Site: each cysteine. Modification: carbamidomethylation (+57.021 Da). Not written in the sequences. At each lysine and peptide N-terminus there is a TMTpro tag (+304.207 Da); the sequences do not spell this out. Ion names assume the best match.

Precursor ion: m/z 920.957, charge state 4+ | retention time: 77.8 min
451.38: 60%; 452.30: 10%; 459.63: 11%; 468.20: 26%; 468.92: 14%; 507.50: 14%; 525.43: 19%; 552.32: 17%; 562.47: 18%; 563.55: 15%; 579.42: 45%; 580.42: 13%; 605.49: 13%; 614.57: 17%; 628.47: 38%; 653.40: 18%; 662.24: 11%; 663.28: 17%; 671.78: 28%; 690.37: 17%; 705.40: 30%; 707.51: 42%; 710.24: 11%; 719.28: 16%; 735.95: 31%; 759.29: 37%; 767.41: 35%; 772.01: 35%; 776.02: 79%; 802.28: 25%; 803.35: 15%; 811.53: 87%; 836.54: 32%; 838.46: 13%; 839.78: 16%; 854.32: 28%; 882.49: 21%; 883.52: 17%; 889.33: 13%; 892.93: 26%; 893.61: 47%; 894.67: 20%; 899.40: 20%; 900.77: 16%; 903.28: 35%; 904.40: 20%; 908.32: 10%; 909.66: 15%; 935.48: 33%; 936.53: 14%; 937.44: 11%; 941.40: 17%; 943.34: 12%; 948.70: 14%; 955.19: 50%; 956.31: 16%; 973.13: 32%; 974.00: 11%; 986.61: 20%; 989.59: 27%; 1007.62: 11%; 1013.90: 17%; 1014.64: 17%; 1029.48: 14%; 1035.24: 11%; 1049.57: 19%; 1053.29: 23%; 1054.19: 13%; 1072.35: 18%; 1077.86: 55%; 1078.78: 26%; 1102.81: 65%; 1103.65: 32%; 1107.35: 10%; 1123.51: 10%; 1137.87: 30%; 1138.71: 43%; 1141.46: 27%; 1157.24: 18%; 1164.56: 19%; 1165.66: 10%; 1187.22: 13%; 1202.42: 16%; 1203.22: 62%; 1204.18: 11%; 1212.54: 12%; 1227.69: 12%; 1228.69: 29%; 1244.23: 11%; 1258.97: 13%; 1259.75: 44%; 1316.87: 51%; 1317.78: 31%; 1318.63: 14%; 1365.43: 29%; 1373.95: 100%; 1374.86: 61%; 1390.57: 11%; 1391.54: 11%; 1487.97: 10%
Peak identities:
451.38	y1+ +K
579.42	y2+ +Q
707.51	y3+ +Q
838.46	y4+ +M
935.48	y5+ +P
1049.57	y6+ +N
1164.56	y7+ +D
507.50	b7++
628.47	b9++ +LE
772.01	b12++ +GTE
836.54	b13++ +E
892.93	b14++ +L
973.13	b15++ +C
1053.29	b16++ +C
1316.87	b21++
1373.95	b22++ +N
1487.97	b24++ +PM
1102.81	b17++ or y26+++
452.30	y1+ 13C
580.42	y2+ 13C
936.53	y5+ 13C
1165.66	y7+ 13C
Interpretation: ASHLGNELEGTEELCCVAELDNPMQQK (very high, 99%)
Modified residues: only the fixed ones
Calculated mass: 3679.7777 Da
Bond coverage: 14 of 26
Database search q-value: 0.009
Taxon: Homo sapiens
Neutral mass: 3679.799 Da
Residues the ladder does not order: A1-E7, L8-E9, G10-E12, V17-L20

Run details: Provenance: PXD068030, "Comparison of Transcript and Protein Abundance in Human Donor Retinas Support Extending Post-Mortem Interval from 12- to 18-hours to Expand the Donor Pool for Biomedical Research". The biological source of the sample is Homo sapiens. Proteins were digested with trypsin. Instrument: Orbitrap Eclipse (fragmentation by CID). Fragment tolerance: 0.5 m/z.